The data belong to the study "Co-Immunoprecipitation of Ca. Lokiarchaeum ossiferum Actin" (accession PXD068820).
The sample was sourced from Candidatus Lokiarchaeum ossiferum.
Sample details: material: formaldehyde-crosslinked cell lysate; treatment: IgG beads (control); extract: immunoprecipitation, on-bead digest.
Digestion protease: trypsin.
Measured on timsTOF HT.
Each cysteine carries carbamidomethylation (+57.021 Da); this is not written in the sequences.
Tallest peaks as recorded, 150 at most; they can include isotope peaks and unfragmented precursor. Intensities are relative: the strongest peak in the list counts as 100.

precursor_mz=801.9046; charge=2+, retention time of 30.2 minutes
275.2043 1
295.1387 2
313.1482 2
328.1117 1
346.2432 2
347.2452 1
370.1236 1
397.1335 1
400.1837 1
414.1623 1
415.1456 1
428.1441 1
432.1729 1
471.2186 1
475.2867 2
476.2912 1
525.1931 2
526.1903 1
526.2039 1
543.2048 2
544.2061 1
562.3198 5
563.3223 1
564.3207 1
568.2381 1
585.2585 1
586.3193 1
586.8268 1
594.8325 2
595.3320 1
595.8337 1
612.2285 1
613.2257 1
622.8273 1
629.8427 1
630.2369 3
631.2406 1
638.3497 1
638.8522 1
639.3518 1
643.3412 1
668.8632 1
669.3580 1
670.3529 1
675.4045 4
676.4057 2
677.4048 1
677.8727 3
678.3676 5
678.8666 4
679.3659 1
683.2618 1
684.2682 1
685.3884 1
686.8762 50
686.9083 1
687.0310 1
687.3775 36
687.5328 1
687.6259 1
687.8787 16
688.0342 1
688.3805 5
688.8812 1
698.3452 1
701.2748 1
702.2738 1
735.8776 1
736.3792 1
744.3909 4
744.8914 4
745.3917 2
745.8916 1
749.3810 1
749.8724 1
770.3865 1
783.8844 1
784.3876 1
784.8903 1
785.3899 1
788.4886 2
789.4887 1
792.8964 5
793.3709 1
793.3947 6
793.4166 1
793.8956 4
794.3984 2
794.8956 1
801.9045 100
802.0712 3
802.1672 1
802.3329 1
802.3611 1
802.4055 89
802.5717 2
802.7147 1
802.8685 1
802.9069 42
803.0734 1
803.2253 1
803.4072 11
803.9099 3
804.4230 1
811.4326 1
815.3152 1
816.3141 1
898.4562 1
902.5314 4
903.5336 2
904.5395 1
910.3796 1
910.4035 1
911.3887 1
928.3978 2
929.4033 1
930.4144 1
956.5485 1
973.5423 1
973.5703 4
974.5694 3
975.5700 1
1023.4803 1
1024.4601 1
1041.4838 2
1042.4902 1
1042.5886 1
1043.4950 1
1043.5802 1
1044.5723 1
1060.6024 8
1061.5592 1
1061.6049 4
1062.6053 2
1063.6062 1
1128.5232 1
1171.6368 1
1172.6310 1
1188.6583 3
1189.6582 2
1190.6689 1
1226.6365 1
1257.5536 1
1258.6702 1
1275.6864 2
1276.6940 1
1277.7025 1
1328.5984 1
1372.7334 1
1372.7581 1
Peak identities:
- y2 +KK, 275.2043
- y3 +A, 346.2432
- y9, 973.5703
- y10 +S, 1060.6024
- y11 +Q, 1188.6583
- y11^2, 594.8325
- y12 +S, 1275.6864
- y12^2, 638.3497
- y13 +P, 1372.7334
- y13^2, 686.8762
- y14^2 +D, 744.3909
- b3 +DDP, 328.1117
- b4 +S, 415.1456
- b5 +Q, 543.2048
- b6 +S, 630.2369
- b12, 1257.5536
- b13 +A, 1328.5984
- y9-17, 956.5485
- y10-18, 1042.5886
- y11-17, 1171.6368
- y11-17^2, 586.3193
- y12-17, 1258.6702
- y12-17^2, 629.8427
- y13-18^2, 677.8727
- y13-17^2, 678.3676
- y14-17^2, 735.8776
- b4-18, 397.1335
- b5-18, 525.1931
- b6-18, 612.2285
- precursor-18^2, 792.8964
- precursor-17^2, 793.3947
- precursor^2, 801.9045
- int PSQ-18, 295.1387
- int PSQ, 313.1482
- int PSQS, 400.1837
- y3+i, 347.2452
- b5+i, 544.2061
- y11^2+i, 595.3320
- y11^2+2i, 595.8337
- b6+i, 631.2406
- y12^2+i, 638.8522
- y12^2+2i, 639.3518
- y13-17^2+i, 678.8666
- y13-17^2+2i, 679.3659
- y13^2+i, 687.3775
- y13^2+2i, 687.8787
- y13^2+3i, 688.3805
- y14-17^2+i, 736.3792
- y14^2+i, 744.8914
- y14^2+2i, 745.3917
- y14^2+3i, 745.8916
- precursor-17^2+i, 793.8956
- precursor-17^2+2i, 794.3984
- precursor-17^2+3i, 794.8956
- y9+i, 974.5694
- y9+2i, 975.5700
- y10+i, 1061.6049
- y10+2i, 1062.6053
- y10+3i, 1063.6062
- y11-17+i, 1172.6310
- y11+i, 1189.6582
- y11+2i, 1190.6689
- y12+i, 1276.6940
- y12+2i, 1277.7025
Rank 1: DDPSQSTNVLGE(+14.02)AKK
Estimated confidence: 0.40
Next best: anything else, 0.60
Precursor neutral mass: 1601.795 Da